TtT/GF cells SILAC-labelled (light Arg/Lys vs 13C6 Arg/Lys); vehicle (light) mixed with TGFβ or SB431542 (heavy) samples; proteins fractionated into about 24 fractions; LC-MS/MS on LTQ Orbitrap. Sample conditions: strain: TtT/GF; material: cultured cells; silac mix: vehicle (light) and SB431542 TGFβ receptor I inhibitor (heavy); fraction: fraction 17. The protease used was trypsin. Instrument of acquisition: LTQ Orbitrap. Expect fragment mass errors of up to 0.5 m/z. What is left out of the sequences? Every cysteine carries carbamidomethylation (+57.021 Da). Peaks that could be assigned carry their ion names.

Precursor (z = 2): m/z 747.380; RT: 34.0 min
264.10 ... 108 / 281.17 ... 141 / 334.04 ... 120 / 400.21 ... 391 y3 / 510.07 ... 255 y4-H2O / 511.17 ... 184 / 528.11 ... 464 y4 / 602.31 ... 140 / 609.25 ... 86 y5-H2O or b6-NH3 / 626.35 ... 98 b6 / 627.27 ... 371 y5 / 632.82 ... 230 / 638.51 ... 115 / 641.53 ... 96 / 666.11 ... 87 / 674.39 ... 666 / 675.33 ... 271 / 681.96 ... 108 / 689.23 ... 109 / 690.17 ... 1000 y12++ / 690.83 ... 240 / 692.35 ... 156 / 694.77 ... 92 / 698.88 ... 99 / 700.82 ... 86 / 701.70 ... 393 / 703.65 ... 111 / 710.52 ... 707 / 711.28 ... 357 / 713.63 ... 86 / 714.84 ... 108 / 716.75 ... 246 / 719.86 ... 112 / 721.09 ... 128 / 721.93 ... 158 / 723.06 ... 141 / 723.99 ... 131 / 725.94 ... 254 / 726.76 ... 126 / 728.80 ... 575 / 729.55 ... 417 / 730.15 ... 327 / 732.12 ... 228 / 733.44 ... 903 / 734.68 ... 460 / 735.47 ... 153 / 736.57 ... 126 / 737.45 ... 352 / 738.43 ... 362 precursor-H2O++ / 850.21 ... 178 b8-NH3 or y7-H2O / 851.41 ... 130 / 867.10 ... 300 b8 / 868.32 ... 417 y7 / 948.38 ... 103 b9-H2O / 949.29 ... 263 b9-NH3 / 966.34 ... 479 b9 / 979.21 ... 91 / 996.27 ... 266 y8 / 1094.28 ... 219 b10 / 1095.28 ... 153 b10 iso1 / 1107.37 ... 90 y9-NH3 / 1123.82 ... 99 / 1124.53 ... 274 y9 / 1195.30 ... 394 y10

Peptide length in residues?
Number of residues: 13.

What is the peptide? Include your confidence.
NPSAQQQLVQSCK(+6)
Est. probability: 99%

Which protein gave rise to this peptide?
Talin-2 (Tln2, Q71LX4), residues 948 to 960.

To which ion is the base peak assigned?
For m/z 690.17, the assignment is y12++: the last 12 residues (PSAQQQLVQSCK), charge 2+.

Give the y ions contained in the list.
y3, y4, y5, y7, y8, y9, y10 and y12.

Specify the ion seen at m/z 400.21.
The peak at m/z 400.21 is y3: the last 3 residues (SCK), charge 1+.